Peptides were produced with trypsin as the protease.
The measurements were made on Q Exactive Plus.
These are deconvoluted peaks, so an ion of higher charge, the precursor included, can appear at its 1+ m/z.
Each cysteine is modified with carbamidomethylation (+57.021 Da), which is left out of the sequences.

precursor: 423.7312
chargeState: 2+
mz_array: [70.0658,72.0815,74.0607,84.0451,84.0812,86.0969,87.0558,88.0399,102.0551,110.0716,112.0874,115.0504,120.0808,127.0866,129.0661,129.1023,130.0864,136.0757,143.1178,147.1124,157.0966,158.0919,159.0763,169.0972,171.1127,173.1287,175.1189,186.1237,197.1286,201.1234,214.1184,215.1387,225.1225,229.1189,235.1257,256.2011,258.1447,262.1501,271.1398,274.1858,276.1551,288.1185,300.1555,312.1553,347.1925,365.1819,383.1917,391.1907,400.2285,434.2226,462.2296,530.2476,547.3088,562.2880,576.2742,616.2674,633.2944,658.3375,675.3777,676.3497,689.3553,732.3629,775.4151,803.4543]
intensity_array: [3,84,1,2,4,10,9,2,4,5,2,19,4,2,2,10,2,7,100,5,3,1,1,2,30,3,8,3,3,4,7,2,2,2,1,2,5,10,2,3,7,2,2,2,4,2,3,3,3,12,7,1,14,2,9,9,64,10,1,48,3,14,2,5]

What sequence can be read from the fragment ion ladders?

A neutral mass of 845.448 Da follows from the precursor at m/z 423.7312 with charge 2+.

The y-ion series, read from the C-terminus, with a start of 19.018 (water plus a proton):
y1 147.1124: +128.0946 = K
y2 276.1551: +129.0427 = E
y3 347.1925: +71.0374 = A
y4 434.2226: +87.0301 = S
y5 547.3088: +113.0862 = L/I
y6 676.3497: +129.0409 = E
y7 775.4151: +99.0654 = V
What is left from the last y ion to MH+: 71.04 = A

b series, N-terminal residue first, counted from a proton (1.007):
b2 171.1127: +170.1054 = a gap consistent with A + V, or G + L/I
b3 300.1555: +129.0428 = E

We match the spectrum to AVELSAEK, calculated mass 845.449 Da. Caveat: nothing in these steps tells L from I.

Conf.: secure, 99%
Peaks accounted for:
| m/z | ion |
|---|---|
| 143.1178 | a_2 |
| 72.0815 | V immonium |
| 676.3497 | y_6 |
| 171.1127 | b_2 |
| 547.3088 | y_5 |
| 434.2226 | y_4 |
| 129.1023 | y_1-H2O |
| 86.0969 | L/I immonium |
| 658.3375 | y_6-H2O |
| 276.1551 | y_2 |
| 147.1124 | y_1 |
| 258.1447 | y_2-H2O |
| 201.1234 | internal-LS |
| 347.1925 | y_3 |
| 84.0812 | K-NH3 immonium |
| 102.0551 | E immonium |
| 173.1287 | internal-LS-CO |
| 229.1189 | internal-VE |
| 84.0451 | E-H2O immonium |
| 288.1185 | internal-SAE |
| 130.0864 | y_1-NH3 |
| 775.4151 | y_7 |
| 300.1555 | b_3 |
| 159.0763 | internal-SA |